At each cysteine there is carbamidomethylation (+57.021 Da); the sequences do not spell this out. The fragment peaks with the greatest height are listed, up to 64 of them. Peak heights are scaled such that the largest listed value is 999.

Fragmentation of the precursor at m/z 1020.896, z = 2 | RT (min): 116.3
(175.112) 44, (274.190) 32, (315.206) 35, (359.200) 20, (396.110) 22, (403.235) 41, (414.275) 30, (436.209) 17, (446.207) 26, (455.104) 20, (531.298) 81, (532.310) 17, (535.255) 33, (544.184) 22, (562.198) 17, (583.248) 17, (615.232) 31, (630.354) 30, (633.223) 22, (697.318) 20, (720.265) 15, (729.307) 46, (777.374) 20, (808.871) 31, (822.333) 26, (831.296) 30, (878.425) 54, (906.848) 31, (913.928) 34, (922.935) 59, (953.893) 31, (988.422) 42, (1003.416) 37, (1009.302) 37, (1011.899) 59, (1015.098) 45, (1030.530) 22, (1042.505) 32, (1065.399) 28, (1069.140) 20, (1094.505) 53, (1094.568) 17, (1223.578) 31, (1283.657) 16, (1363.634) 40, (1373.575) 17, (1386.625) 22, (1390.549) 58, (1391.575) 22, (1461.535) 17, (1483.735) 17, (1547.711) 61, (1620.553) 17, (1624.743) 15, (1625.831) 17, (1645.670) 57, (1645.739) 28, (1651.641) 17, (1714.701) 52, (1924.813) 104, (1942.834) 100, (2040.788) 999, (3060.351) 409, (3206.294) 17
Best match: EVS(+79.97)PSAS(+79.97)ESETM(+15.99)VQEVR
Certainty: 0.90
Alternative assignments: EVS(+79.97)PS(+79.97)ASESETM(+15.99)VQEVR (0.05)
Modified residues: phosphorylation on S3, phosphorylation on S7 and oxidation on M12
Formula: C75H127N21O39P2S
Calculated monoisotopic mass: 2039.7796 Da
Matched intensity: 51%
Bonds covered: 10 of 16
Order taken from the database: E1-V2, P4-A6, S9-E10, T11-M12, V16-R17
Explained peaks (best match): [(274.190, "y2"), (396.110, "b3"), (403.235, "y3"), (531.298, "y4"), (562.198, "b5-H2O"), (630.354, "y5"), (633.223, "b6-H2O"), (720.265, "b7-H3PO4"), (878.425, "y7"), (906.848, "y15++"), (1011.899, "parent-H2O++"), (1094.505, "y9"), (1223.578, "y10"), (1363.634, "y12-H3PO4"), (1390.549, "y11"), (1547.711, "y14-H3PO4"), (1620.553, "b14-H2O"), (1645.670, "y14"), (1714.701, "y15-H3PO4"), (2040.788, "parent")]

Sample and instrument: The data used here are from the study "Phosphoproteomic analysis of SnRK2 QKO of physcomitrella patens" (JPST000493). The study looks for phosphoproteins that act downstream of SnRK2 protein kinases in abscisic acid (ABA) signalling in the moss Physcomitrella patens. Phosphoproteomes of a SnRK2 quadruple knockout mutant were measured by label-free LC-MS/MS, presumably alongside wild type. Recorded for this sample: organism: Physcomitrella patens. Protease used: trypsin. For these measurements the instrument was TripleTOF 5600.